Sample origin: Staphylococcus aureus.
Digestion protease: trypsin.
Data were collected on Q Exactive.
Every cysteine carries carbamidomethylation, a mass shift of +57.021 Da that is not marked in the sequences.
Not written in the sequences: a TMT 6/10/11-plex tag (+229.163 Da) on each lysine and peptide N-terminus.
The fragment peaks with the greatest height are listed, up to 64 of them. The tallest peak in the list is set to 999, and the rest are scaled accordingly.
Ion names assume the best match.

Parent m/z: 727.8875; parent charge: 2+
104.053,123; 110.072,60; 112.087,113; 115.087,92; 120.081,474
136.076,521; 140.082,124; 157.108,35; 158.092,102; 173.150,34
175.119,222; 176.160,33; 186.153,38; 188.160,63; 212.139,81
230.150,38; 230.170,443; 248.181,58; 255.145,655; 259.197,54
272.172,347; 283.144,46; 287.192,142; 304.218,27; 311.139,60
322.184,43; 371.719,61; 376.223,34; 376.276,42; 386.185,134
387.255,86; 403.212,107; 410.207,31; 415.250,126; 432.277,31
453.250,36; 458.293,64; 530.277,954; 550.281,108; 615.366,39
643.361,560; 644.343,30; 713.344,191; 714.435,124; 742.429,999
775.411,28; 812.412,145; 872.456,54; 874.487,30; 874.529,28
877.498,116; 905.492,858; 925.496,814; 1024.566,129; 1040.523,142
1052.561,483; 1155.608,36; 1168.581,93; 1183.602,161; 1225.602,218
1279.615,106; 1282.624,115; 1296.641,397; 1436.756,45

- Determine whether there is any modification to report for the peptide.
  Negative.

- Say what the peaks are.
  y1 at 175.12; y2 at 272.17; y3 at 403.21; y4 at 550.28; y5 at 713.34; y6 at 812.41; y7 at 925.50; y8 at 1040.52; y9 at 1168.58; b1 at 287.19; b2 at 415.25; b3 at 530.28; b4 at 643.36; b5 at 742.43; b6 at 905.49; b7 at 1052.56; b8 at 1183.60; y1-18 at 157.11; y1-17 at 158.09; y2-17 at 255.15; y3-17 at 386.19; a1 at 259.20; a2 at 387.26; a4 at 615.37; a5 at 714.44; a6 at 877.50; a7 at 1024.57; a8 at 1155.61; int YF-28 at 283.14; int YF at 311.14; int LVY at 376.22; int VYF at 410.21; imm(M) at 104.05; imm(R-17) at 112.09; imm(F) at 120.08; imm(Y) at 136.08; tag ion at 230.17

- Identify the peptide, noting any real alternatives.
  * GQDLVYFMPR (prob. 0.99)